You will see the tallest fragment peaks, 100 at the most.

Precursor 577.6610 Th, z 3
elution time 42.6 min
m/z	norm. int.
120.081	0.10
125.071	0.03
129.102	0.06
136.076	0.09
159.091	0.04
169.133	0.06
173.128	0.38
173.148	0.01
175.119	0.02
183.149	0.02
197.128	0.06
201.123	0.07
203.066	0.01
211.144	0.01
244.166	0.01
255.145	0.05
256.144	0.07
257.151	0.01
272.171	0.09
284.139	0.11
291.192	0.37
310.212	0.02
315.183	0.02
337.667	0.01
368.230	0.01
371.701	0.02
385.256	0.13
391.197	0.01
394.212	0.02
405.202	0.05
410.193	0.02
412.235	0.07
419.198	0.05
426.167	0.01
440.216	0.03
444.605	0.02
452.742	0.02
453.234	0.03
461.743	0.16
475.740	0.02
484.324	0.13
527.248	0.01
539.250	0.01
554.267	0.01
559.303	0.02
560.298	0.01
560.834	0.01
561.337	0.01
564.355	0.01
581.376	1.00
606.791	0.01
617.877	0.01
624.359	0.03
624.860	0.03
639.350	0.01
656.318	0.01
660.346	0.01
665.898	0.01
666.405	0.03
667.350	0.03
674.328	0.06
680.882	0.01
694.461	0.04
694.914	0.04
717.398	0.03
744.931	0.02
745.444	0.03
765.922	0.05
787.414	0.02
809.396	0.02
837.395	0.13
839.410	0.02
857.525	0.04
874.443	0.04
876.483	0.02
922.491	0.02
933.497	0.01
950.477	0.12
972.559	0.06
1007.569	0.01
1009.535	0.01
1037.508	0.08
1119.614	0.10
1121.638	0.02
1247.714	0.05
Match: SLPWKFDYLPVIPR 0.99
Modified residues: none
Cleavages seen: 12 of 13
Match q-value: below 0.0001
Protein match: DNA topoisomerase (Amuc_0898, B2UQJ6)
Position in protein: 64-77
Taxon: Akkermansia muciniphila
Precursor neutral mass: 1729.961 Da
Stretches of unproven order: S1-L2
Annotation:
ion	m/z
y1	175.119
y2	272.171
y3	385.256
y4	484.324
y5	581.376
y5^2	291.192
y6	694.461
y7	857.525
y8	972.559
y9	1119.614
y10	1247.714
y10^2	624.359
y11^2	717.398
y12^2	765.922
b2	201.123
b7	874.443
b8	1037.508
y2-NH3	255.145
y3-NH3	368.230
y5-NH3	564.355
b6-NH3^2	371.701
a2	173.128
PV-CO internal	169.133
LP-CO internal	183.149
PV internal	197.128
LP internal	211.144
PW-CO internal	256.144
PW internal	284.139
LPV internal	310.212
WK internal	315.183
KFD internal	391.197
PWK internal	412.235
FDY internal	426.167
FDYL internal	539.250
PWKF internal	559.303
PWKFD internal	674.328
PWKFDY internal	837.395
F immonium	120.081
Y immonium	136.076
W immonium	159.091
y10^2 13C	624.860

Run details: The sample derives from Akkermansia muciniphila ATCC BAA-835. Experimental condition: strain: MucT (ATCC BAA-835); material: cells; medium: basal medium; treatment: vehicle control; time: 12 h. Protease used: trypsin. The instrument was Orbitrap Exploris 480, and the fragmentation method was HCD.